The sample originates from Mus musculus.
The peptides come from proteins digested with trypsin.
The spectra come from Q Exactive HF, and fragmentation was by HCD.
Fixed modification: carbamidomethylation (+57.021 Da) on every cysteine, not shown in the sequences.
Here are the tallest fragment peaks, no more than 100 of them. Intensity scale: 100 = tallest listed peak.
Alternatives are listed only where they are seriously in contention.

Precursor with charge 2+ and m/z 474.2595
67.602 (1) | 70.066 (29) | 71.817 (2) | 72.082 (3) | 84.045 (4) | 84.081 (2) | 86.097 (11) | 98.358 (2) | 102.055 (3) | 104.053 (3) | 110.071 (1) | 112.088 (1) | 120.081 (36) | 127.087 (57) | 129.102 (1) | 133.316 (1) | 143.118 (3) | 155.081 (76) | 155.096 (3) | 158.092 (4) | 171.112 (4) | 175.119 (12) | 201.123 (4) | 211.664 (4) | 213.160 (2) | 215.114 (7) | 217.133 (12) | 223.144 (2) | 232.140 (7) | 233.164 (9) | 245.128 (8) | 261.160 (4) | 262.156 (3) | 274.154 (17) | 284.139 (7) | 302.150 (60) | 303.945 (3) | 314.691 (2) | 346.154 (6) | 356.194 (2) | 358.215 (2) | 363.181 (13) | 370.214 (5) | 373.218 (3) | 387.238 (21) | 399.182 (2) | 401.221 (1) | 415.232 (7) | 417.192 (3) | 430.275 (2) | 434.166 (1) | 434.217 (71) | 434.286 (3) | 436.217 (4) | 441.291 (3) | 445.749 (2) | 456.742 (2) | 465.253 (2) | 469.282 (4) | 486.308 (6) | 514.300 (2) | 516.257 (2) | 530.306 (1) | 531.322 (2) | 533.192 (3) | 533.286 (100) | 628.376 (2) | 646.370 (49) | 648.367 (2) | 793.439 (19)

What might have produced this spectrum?
GPFLVAMGR
Reliability: 0.99

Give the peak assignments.
y1: 175.119
y2: 232.140
y3: 363.181
y4: 434.217
y5: 533.286
y6: 646.370
y7: 793.439
y8²⁺: 445.749
b2: 155.081
b3: 302.150
b4: 415.232
b5: 514.300
y1-NH3: 158.092
y2-NH3: 215.114
y3-NH3: 346.154
y4-NH3: 417.192
y5-NH3: 516.257
b3-H2O: 284.139
a2: 127.087
a3: 274.154
a4: 387.238
a5: 486.308
prec-H2O²⁺: 465.253
int. VA-CO: 143.118
int. VA: 171.112
int. LV: 213.160
int. PF-CO: 217.133
int. FL-CO: 233.164
int. PF: 245.128
int. FL: 261.160
int. PFL: 358.215
imm(P): 70.066
imm(V): 72.082
imm(L/I): 86.097
imm(M): 104.053
imm(R-NH3): 112.088
imm(F): 120.081

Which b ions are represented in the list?
b2, b3, b4 and b5.

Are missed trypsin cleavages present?
No site was missed.